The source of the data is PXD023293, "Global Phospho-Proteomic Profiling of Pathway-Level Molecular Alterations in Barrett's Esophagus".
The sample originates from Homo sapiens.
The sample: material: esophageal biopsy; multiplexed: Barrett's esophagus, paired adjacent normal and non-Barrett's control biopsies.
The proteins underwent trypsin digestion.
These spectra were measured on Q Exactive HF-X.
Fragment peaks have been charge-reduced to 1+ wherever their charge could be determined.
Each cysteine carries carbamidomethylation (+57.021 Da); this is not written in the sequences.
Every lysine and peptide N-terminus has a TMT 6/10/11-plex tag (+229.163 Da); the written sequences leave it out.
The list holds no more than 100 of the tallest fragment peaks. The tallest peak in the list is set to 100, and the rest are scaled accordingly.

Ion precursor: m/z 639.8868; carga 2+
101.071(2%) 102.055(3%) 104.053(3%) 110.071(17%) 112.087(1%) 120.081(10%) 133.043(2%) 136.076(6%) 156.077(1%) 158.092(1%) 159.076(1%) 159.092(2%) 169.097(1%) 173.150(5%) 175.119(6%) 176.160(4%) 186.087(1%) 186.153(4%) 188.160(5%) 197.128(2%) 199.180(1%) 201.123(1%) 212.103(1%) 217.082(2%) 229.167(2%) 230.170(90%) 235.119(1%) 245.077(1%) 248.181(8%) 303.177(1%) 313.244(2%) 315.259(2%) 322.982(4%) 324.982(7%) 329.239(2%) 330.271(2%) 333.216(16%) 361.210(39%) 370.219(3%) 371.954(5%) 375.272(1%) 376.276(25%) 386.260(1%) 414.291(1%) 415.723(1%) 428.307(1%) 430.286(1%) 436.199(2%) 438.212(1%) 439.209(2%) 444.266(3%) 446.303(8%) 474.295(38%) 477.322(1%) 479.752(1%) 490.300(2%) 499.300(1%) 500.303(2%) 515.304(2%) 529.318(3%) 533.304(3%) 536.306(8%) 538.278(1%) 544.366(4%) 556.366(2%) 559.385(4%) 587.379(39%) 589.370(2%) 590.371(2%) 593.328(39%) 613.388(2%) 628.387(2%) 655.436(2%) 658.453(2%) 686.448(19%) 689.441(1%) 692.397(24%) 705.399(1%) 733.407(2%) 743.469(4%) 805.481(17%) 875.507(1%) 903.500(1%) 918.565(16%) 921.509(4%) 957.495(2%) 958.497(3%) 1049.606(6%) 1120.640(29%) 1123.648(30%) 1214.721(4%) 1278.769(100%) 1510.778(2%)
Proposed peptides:
1) MLLVGCK | 99%
Monoisotopic mass: 1277.7605 Da
Precursor error: -1.2 ppm
Explained intensity: 67%
Bonds covered: 6 of 6
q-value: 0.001
Protein match: Rho-related GTP-binding protein RhoE (RND3, P61587)
Position in protein: 130-136
Taxon: Homo sapiens
Labelled peaks: M immonium (104.053) | C(cam) immonium (133.043) | intact tag (230.170) | a1 (333.216) | b1 (361.210) | y1 (376.276) | a2 (446.303) | b2 (474.295) | y2 (536.306) | a3 (559.385) | b3 (587.379) | y3 (593.328) | a4 (658.453) | b4 (686.448) | y4 (692.397) | b5 (743.469) | y5 (805.481) | a6 (875.507) | b6 (903.500) | y6 (918.565) | precursor (1278.769)